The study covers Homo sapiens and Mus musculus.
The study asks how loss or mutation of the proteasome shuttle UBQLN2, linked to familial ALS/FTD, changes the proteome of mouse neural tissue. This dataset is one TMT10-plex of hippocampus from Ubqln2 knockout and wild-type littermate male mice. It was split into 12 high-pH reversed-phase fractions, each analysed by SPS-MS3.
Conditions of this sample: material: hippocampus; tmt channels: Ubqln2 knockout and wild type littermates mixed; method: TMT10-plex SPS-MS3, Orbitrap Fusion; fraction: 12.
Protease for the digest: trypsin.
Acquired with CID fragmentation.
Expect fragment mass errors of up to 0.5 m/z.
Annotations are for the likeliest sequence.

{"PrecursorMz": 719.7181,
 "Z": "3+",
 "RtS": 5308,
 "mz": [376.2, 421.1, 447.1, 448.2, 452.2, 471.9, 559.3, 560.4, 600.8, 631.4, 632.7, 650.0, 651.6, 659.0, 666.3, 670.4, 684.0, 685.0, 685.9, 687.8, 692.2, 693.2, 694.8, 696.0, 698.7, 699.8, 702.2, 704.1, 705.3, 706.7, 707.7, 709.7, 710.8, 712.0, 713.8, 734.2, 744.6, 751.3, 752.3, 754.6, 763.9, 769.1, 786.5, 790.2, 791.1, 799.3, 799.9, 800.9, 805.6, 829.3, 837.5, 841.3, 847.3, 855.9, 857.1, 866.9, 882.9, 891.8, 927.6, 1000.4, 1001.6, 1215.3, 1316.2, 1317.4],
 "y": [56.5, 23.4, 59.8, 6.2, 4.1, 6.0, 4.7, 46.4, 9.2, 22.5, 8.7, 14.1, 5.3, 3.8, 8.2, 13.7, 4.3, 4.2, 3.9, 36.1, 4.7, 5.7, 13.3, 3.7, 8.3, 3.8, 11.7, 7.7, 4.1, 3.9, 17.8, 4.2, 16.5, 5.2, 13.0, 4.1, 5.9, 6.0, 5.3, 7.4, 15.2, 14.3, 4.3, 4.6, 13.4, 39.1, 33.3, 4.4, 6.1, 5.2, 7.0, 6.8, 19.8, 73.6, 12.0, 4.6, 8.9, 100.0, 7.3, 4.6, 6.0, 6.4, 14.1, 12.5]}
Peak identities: y1 (376.2), y2 (447.1), y3 (560.4), y4 (631.4), y6 (841.3), y6++ (421.1), y12++ (694.8), b8 (769.1), b13 (1215.3), b15++ (707.7), b16++ (763.9), b17++ (799.3), b18++ (855.9), b19++ (891.8), b14-H2O++ (650.0), precursor-H2O+++ (713.8), y2 isotope (448.2)
Possible peptides:
#1 NGASPNEVSSNGTTPLAIAK[TMT6plex]	confident
PTMs: a TMT 6/10/11-plex tag on K20 | Error: +2.2 ppm | Cleavages seen: 8 of 19 | Protein match: Ankyrin-1 (Ank1, Q02357) | Precursor neutral mass: 2156.132 Da | Residues the ladder does not order: N1-V8, S9-T13